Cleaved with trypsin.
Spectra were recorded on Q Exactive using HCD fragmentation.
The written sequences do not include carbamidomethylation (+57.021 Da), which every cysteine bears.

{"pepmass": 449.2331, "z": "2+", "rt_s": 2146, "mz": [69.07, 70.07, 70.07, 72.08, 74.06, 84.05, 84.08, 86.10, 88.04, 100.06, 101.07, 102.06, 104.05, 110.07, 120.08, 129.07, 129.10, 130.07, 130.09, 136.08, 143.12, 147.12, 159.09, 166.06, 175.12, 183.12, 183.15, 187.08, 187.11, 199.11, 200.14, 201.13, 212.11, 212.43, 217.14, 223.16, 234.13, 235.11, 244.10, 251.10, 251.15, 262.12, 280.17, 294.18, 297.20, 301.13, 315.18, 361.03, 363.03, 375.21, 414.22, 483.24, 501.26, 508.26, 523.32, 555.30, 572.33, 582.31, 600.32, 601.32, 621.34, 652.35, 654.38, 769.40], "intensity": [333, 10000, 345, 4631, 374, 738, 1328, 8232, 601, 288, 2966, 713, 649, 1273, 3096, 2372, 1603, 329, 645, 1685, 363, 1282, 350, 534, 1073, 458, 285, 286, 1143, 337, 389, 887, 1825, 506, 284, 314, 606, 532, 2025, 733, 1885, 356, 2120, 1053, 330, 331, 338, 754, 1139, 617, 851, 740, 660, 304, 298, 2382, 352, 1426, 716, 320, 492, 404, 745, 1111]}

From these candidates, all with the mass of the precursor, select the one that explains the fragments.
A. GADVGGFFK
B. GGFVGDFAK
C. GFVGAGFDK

The answer is A.

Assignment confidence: almost certain, 98%
Peak labels:
mz,ion
72.08,immonium V
120.08,immonium F
101.07,a2
555.30,y5
129.07,b2
244.10,b3
129.10,y1-H2O
84.08,immonium K-NH3
147.12,y1
769.40,y7
294.18,y2
130.09,y1-NH3
88.04,immonium D
262.12,GGF internal